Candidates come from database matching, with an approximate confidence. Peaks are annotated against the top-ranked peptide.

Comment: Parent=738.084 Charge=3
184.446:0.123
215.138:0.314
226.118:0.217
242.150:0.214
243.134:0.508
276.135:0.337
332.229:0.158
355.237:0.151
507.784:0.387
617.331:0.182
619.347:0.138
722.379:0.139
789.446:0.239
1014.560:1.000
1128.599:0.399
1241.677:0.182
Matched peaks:
mz,ion
215.138,a2
226.118,internal PQ
242.150,internal IQ
243.134,b2
276.135,internal FQ
332.229,y3
507.784,y10 2+
617.331,b5
619.347,y6
789.446,y8
1014.560,y10
1128.599,y11
1241.677,y12
Possible sequences:
1. IEFQVIQLLNPQGITADGKK: very likely, 90%
Modifications: none
Formula: C100H166N26O30
Calculated monoisotopic mass: 2211.2263 Da
Intensity explained: 91%
Cleavages seen: 8 of 19
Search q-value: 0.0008
From protein: Tectonic domain-containing protein (RvY_12635-1, A0A1D1VM63)
Taxon: Ramazzottius varieornatus
Precursor neutral mass: 2211.230 Da
Order taken from the database: I1-E2, F3-V5, I6-L8, P11-Q12, G13-I14, T15-D17, G18-K20

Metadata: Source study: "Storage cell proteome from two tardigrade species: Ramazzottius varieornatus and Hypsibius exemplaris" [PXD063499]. The study covers Ramazzottius varieornatus and Hypsibius exemplaris. Experimental condition: material: storage cells; treatment: starved 48 h. The proteins underwent trypsin digestion. The instrument in this experiment was Orbitrap Exploris 480; ions were fragmented by HCD.